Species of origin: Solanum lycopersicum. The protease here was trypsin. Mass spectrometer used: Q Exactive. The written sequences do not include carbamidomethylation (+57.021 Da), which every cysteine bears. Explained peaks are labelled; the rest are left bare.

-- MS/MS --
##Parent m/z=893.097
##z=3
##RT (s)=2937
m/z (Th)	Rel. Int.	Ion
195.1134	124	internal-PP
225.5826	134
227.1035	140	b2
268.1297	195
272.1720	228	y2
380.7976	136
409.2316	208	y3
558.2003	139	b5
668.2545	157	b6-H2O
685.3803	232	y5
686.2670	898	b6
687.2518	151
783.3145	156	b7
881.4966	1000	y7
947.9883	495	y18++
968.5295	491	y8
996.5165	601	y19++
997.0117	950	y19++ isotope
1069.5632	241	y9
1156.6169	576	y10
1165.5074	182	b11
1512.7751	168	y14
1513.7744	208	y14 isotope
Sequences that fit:
1. PESDEQPPPSTPSTASTSPVYIHPR - 99%
Molecular formula: C116H177N31O42
Calculated mass: 2676.2667 Da
Matched intensity: 92%
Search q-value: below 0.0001
Taxon: Solanum lycopersicum
Order taken from the database: P1-E2, S3-E5, P8-T11, P12-A15, P19-V20, Y21-I22, P24-R25